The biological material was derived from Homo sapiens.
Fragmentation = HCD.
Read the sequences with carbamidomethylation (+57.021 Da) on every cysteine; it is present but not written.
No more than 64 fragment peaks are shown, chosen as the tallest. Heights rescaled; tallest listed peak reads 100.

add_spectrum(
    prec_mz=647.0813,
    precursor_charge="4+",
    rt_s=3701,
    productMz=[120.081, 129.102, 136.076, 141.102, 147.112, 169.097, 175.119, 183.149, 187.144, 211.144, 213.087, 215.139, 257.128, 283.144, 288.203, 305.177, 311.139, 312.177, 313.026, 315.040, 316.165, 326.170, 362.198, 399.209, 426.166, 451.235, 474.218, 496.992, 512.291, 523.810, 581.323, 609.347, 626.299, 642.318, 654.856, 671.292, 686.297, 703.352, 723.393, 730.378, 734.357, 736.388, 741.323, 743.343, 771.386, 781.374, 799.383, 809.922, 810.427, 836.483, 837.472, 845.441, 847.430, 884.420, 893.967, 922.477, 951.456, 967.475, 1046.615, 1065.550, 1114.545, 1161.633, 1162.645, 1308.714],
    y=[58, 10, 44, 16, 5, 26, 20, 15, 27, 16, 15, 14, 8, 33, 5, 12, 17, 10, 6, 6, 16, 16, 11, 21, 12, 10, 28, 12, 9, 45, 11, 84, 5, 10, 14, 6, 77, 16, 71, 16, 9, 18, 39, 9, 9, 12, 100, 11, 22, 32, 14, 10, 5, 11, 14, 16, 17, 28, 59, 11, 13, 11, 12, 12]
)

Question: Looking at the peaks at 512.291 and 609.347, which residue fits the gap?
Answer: The observed gap, 97.056, agrees with the residue mass of proline (P), 97.053.

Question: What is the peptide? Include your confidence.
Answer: KTEDPDLPAFYFDPLINPISHR [0.99]

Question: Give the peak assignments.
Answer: {"Imm-F": 120.081, "Imm-Y": 136.076, "internal PA-CO": 141.102, "internal PA": 169.097, "y1": 175.119, "internal LP-CO": 183.149, "internal LP": 211.144, "internal DP": 213.087, "internal FY-CO": 283.144, "y5(2+)": 305.177, "internal FY": 311.139, "y2": 312.177, "internal PAF": 316.165, "internal PDL": 326.170, "y6(2+)": 362.198, "y3": 399.209, "internal YFD": 426.166, "b4": 474.218, "y4": 512.291, "y9(2+)": 523.810, "y10(2+)": 581.323, "y5": 609.347, "internal PAFYF": 626.299, "y11(2+)": 654.856, "b6": 686.297, "y6": 723.393, "y12(2+)": 736.388, "internal PAFYFD": 741.323, "a7": 771.386, "b7-H2O": 781.374, "b7": 799.383, "y13(2+)": 809.922, "y7": 836.483, "y14(2+)": 845.441, "y15(2+)": 893.967, "b9": 967.475, "y9": 1046.615, "b10": 1114.545, "y10": 1161.633, "y10 iso1": 1162.645, "y11": 1308.714}